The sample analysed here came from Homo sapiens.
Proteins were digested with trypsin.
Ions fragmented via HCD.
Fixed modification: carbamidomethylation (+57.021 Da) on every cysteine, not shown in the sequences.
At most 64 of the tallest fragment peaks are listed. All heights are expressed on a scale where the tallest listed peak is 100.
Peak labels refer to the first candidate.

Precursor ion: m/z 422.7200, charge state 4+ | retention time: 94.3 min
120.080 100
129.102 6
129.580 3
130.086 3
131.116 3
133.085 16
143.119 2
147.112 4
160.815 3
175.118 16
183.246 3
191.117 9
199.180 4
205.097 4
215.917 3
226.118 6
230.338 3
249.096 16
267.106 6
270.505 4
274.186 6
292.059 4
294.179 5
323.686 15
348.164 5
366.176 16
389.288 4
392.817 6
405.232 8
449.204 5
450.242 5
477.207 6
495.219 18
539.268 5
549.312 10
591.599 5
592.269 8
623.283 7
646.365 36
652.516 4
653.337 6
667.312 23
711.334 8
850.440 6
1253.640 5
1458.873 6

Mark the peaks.
120.080,immonium F
175.118,y1
205.097,int. FG
226.118,int. PQ
249.096,b2-H2O
267.106,b2
274.186,y2
323.686,y5++
348.164,b3-H2O
366.176,b3
477.207,b4-H2O
495.219,b4
549.312,y4
592.269,b5
646.365,y5
653.337,y11-NH3++

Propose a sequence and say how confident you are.
EHVEPVFGFPQFVR (confidence 0.99)

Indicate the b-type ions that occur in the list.
b2, b3, b4 and b5.

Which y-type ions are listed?
y1, y2, y4 and y5.